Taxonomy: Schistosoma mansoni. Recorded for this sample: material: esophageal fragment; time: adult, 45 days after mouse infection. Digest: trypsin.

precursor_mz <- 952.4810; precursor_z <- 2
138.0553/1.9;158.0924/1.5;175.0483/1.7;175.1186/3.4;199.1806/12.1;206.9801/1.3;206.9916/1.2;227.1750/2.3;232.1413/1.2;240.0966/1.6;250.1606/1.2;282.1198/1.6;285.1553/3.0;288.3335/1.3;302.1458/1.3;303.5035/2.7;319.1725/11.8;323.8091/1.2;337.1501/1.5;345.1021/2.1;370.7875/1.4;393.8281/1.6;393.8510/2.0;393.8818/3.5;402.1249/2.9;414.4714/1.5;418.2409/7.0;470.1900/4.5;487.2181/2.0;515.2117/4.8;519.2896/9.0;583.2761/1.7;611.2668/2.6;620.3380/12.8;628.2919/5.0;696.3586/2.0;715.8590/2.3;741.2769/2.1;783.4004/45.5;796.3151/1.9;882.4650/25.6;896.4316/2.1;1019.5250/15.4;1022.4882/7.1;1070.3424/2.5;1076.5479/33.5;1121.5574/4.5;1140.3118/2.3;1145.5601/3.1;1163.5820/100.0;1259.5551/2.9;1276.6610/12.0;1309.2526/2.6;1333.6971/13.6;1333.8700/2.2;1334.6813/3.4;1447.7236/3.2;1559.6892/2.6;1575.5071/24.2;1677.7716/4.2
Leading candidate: LIDDNGISGHVYTTVSGR
Posterior probability: 0.99
Also possible: none found
Theoretical neutral mass: 1902.9436 Da | Error: +2.0 ppm | Backbone bonds with an ion: 15 of 17 | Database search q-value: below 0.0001 | Source protein: phosphoglucomutase (alpha-D-glucose-1,6-bisphosphate-dependent) (A0A5K4FE41) | Residues: 657-674
Peak labels:
138.0553/1.9 "unassigned";158.0924/1.5 "y1-NH3";175.0483/1.7 "unassigned";175.1186/3.4 "y1";199.1806/12.1 "a2";206.9801/1.3 "unassigned";206.9916/1.2 "unassigned";227.1750/2.3 "b2";232.1413/1.2 "y2";240.0966/1.6 "unassigned";250.1606/1.2 "unassigned";282.1198/1.6 "internal SGH";285.1553/3.0 "internal NGI";288.3335/1.3 "unassigned";302.1458/1.3 "y3-NH3";303.5035/2.7 "unassigned";319.1725/11.8 "y3";323.8091/1.2 "unassigned";337.1501/1.5 "unassigned";345.1021/2.1 "internal DDN";370.7875/1.4 "unassigned";393.8281/1.6 "unassigned";393.8510/2.0 "unassigned";393.8818/3.5 "unassigned";402.1249/2.9 "internal DDNG";414.4714/1.5 "unassigned";418.2409/7.0 "y4";470.1900/4.5 "unassigned";487.2181/2.0 "unassigned";515.2117/4.8 "unassigned";519.2896/9.0 "y5";583.2761/1.7 "unassigned";611.2668/2.6 "b6-NH3";620.3380/12.8 "y6";628.2919/5.0 "b6";696.3586/2.0 "unassigned";715.8590/2.3 "y14-NH3++";741.2769/2.1 "unassigned";783.4004/45.5 "y7";796.3151/1.9 "unassigned";882.4650/25.6 "y8";896.4316/2.1 "unassigned";1019.5250/15.4 "y9";1022.4882/7.1 "b10";1070.3424/2.5 "unassigned";1076.5479/33.5 "y10";1121.5574/4.5 "b11";1140.3118/2.3 "unassigned";1145.5601/3.1 "y11-H2O";1163.5820/100.0 "y11";1259.5551/2.9 "unassigned";1276.6610/12.0 "y12";1309.2526/2.6 "unassigned";1333.6971/13.6 "y13";1333.8700/2.2 "unassigned";1334.6813/3.4 "unassigned";1447.7236/3.2 "y14";1559.6892/2.6 "unassigned";1575.5071/24.2 "unassigned";1677.7716/4.2 "y16"